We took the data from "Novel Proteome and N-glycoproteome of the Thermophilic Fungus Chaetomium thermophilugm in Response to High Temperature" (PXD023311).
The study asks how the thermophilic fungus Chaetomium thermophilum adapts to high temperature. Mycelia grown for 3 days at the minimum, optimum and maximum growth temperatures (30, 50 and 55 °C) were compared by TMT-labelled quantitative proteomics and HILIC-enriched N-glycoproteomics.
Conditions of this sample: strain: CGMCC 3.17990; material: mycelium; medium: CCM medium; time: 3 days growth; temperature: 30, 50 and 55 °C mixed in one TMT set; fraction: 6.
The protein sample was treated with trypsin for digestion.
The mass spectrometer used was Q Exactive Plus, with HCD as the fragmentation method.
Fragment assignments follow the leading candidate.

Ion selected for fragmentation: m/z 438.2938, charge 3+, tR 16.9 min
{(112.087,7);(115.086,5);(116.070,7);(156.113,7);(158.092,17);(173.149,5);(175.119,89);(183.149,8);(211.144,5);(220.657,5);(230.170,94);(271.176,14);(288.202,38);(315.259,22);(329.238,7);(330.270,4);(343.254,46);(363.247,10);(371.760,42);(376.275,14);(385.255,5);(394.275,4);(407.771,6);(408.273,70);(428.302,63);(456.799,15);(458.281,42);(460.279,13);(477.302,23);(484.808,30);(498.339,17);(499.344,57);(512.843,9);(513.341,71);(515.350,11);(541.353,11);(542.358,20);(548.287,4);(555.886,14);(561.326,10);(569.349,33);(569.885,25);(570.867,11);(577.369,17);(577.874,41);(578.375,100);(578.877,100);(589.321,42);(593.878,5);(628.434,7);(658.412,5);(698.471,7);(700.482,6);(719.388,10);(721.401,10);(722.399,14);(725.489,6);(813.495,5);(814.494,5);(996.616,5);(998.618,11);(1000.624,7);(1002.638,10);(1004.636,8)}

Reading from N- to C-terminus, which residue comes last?
The residue is arginine (R).

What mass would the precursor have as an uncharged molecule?
1311.860 Da; that is (m/z − 1.00728) times 3.

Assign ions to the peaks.
y1+ +R at 175.119, y2+ +L at 288.202, y4+ +PI at 498.339, y5++ +K[+229.1629] at 428.302, b1+ +[+229.1629]-I at 343.254, b2+ +D at 458.281, b3++ +K[+229.1629] at 408.273, b4++ +P at 456.799, b5++ +I at 513.341, b6++ +L at 569.885, y1-NH3+ at 158.092, y2-NH3+ at 271.176, y6-NH3++ at 477.302, a1+ at 315.259, R-NH3 immonium at 112.087, cleaved tag at 230.170

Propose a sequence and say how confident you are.
[+229.1629]-IDK[+229.1629]PILR
Match confidence: very high